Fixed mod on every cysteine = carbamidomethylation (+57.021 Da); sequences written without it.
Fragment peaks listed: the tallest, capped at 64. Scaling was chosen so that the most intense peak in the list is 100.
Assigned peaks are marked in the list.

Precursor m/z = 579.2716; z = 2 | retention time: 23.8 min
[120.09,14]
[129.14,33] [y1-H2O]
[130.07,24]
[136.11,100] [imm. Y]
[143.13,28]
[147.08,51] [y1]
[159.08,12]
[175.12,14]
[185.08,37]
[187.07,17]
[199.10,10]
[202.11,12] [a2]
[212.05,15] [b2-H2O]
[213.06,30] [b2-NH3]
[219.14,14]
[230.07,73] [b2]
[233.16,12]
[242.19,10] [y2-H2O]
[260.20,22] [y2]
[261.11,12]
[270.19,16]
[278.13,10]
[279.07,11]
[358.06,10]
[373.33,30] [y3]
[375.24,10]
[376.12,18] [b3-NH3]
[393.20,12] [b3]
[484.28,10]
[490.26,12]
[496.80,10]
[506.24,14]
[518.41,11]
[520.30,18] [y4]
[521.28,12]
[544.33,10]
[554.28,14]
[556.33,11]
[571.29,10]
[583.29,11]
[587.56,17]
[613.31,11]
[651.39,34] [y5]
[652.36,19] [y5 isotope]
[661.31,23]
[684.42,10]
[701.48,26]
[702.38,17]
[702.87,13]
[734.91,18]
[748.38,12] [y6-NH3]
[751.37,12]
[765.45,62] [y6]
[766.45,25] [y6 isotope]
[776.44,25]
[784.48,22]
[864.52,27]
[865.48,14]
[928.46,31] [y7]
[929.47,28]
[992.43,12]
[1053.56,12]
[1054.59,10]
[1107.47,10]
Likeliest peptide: DNYNMM(ox)LLK
ID confidence: highly likely, 95%
Alternative assignments: nothing close
Chemical formula: C49H80N12O16S2; Monoisotopic mass: 1156.5257 Da; Explained intensity: 47%; Backbone bonds with an ion: 7 of 8; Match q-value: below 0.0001; Species: Nitrosopumilus maritimus; Residues the ladder does not order: D1-N2

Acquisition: The biological source of the sample is Nitrosopumilus maritimus SCM1. The sample: strain: SCM1; material: whole cells; medium: trace metal clean medium with 1 mM ammonia. Protease used: trypsin. The data come from Orbitrap Fusion. MS2 resolution: low (0.5 m/z tolerance).